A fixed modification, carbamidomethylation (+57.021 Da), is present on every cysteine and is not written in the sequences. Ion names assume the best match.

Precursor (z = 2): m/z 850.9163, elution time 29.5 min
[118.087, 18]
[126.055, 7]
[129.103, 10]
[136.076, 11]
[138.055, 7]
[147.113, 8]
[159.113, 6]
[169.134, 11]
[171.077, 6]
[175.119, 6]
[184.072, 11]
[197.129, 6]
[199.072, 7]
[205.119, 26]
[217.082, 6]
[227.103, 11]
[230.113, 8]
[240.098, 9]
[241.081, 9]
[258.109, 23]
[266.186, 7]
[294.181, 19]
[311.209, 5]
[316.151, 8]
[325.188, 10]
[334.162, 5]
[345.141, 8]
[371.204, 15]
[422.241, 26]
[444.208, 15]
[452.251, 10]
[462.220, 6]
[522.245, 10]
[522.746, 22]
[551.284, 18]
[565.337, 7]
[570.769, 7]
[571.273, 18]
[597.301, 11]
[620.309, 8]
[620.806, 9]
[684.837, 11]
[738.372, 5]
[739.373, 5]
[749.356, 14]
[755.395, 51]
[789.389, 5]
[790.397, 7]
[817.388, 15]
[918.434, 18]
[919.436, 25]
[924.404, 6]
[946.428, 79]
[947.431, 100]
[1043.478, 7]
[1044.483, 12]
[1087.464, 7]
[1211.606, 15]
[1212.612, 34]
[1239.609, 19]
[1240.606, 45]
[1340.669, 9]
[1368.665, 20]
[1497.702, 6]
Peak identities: [(118.087, "y(1) +V"), (205.119, "y(2) +S"), (334.162, "y(3) +E"), (462.220, "y(4) +Q"), (755.395, "y(7) +PPV"), (371.204, "b(3) +VDR"), (597.301, "b(5) +PE"), (817.388, "b(7) +GY"), (946.428, "b(8) +E"), (1043.478, "b(9) +P"), (522.245, "b(9)^2+"), (570.769, "b(10)^2+ +P"), (1239.609, "b(11) +V"), (620.309, "b(11)^2+"), (316.151, "y(3)-18"), (444.208, "y(4)-18"), (738.372, "y(7)-17"), (789.389, "a(7)"), (918.434, "a(8)"), (1211.606, "a(11)"), (294.181, "PPV internal"), (325.188, "PVQ internal"), (345.141, "QES internal"), (422.241, "PPVQ internal"), (551.284, "PPVQE internal"), (136.076, "immonium Y"), (620.806, "b(11)^2+ isotope")]
Potential peptides:
* VDRPEGYEPPVQESV [0.99]
Molecular formula: C74H113N19O27
Monoisotopic mass: 1699.8053 Da
Precursor mass error: +7.5 ppm
Explained intensity: 46%
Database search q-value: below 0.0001
From protein: Small ribosomal subunit protein eS1 (GEV33_006556, A0A8J6HL19)
Location: 253-267

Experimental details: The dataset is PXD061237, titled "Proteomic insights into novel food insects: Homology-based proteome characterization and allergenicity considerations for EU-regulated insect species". Recorded for this sample: material: dried whole insect powder. Digest: trypsin. Source instrument: Q Exactive HF.